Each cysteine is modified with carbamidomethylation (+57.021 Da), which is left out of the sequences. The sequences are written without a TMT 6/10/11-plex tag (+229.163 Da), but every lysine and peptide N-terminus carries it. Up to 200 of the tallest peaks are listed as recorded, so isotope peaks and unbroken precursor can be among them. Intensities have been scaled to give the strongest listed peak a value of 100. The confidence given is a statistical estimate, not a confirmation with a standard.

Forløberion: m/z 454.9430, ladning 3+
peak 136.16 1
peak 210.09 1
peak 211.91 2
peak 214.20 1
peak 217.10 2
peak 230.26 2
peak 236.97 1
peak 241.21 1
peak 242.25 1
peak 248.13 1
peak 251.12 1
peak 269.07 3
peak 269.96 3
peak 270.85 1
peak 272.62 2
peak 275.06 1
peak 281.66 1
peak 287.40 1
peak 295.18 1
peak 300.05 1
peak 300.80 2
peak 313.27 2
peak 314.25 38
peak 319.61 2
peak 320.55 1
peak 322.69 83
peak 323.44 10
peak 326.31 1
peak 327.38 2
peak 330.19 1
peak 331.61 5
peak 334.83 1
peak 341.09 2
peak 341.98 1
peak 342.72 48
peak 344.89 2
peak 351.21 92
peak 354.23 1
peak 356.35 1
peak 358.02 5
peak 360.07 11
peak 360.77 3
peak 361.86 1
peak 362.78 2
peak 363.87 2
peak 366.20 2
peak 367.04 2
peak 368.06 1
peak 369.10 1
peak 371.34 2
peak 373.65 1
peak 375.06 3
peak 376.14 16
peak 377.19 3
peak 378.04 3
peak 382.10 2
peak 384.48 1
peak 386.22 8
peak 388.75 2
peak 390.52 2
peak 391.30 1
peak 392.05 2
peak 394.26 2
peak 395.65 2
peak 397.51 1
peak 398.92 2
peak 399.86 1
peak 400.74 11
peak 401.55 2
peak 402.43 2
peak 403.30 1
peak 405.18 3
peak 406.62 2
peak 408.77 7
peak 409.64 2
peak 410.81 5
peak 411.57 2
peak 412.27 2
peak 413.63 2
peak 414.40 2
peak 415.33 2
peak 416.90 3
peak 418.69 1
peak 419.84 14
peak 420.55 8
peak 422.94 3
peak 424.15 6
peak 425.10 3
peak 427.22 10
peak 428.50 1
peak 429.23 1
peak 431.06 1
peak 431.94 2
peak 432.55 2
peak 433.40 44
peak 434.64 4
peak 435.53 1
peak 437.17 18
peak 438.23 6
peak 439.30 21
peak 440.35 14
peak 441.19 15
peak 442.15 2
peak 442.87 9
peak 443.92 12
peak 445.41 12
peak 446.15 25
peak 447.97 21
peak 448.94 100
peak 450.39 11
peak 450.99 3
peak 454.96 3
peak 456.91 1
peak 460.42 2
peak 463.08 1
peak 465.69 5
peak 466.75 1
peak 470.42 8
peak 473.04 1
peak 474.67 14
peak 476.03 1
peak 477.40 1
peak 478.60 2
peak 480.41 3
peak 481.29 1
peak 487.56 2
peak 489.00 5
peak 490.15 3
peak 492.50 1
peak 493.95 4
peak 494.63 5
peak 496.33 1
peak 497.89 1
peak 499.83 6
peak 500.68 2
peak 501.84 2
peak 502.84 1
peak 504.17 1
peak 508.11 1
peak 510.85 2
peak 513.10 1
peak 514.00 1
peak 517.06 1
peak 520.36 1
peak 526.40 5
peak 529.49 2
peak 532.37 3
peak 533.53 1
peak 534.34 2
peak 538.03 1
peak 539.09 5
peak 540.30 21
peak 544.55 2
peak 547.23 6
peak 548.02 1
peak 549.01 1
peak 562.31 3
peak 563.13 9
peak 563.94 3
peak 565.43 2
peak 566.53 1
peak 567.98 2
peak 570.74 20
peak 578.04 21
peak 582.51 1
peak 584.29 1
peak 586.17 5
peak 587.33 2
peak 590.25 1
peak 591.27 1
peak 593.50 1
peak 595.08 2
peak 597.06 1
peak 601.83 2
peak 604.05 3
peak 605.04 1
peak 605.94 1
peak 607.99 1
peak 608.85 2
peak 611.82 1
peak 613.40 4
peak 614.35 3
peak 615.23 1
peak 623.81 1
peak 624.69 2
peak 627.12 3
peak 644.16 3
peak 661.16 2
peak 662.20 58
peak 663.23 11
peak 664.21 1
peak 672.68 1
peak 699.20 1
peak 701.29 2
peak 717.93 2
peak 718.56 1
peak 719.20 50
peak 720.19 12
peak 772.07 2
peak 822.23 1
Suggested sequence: YGLVGPNGK, 0.99
Mods: only the fixed ones; Chemical formula: C57[13C]8H105N13[15N]2O16; Explained intensity: 42%; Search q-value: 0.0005; Protein: ATP-binding cassette sub-family F member 1 (Abcf1, Q6P542); Position in protein: 324-332; Species: Mus musculus; Residues whose order the peaks leave open: Y1-L3
Explained peaks: 376.14 = y1; 433.40 = y2; 547.23 = y3; 322.69 = y4(2+); 351.21 = y5(2+); 400.74 = y6(2+); 563.13 = b3; 662.20 = b4; 719.20 = b5; 360.07 = b5(2+); 448.94 = precursor-18(3+); 377.19 = y1 M+1; 563.94 = b3 M+1; 663.23 = b4 M+1; 720.19 = b5 M+1

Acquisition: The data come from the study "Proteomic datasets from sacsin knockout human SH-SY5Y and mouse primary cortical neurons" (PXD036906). Species sampled: Mus musculus. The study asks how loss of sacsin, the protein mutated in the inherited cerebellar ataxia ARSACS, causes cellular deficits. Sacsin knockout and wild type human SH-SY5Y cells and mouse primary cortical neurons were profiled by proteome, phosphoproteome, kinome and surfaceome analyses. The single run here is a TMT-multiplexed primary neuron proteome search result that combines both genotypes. The protease used was trypsin. Fragmentation | CID. Fragment m/z values are accurate only to about 0.5.